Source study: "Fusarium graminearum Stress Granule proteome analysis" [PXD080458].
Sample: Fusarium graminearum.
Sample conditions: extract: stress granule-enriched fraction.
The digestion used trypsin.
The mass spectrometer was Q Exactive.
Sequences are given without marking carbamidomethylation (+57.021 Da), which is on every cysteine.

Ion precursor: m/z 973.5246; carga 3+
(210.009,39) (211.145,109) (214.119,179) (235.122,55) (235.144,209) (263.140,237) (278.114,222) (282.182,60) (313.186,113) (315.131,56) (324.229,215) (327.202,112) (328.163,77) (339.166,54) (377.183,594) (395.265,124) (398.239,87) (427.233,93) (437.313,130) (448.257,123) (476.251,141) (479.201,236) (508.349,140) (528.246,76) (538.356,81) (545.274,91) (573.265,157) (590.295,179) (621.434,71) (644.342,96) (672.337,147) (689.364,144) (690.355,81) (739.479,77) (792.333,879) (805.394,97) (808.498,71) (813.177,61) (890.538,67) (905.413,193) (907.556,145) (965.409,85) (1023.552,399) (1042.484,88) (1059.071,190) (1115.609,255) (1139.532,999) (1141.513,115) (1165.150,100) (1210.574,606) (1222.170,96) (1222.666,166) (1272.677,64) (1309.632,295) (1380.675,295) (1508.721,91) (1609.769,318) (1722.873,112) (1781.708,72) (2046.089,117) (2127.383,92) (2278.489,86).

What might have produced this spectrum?
VYNVNVLAPLLLTQAVAPHLPTDCSGR
How sure: very high, 99%

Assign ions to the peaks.
1139.532 is y10, 792.333 is y7, 1210.574 is y11, 377.183 is b3, 1023.552 is y19++, 1609.769 is y15, 1309.632 is y12, 1380.675 is y13, 1115.609 is y21++, 263.140 is b2, 479.201 is y4, 278.114 is int YN, 324.229 is int PLL, 235.144 is a2, 905.413 is y8, 1059.071 is y20++, 214.119 is int NV, 590.295 is b5, 1222.666 is y23++ 13C, 573.265 is b5-NH3, 672.337 is b6-NH3, 689.364 is b6, 476.251 is b4, 437.313 is int PLLL, 395.265 is int LAPL, 448.257 is a4, 2046.089 is y19, 313.186 is int VNV, 1722.873 is y16, 327.202 is int NVL, 211.145 is int PL, 1165.150 is y22++, 805.394 is y15++, 1222.170 is y23++, 427.233 is int NVNV, 1508.721 is y14, 1042.484 is y9, 398.239 is int NVLA, 328.163 is int NVN, 282.182 is int LAP, 235.122 is int PH

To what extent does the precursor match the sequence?
Calc. m/z 973.5234, error +1.2 ppm.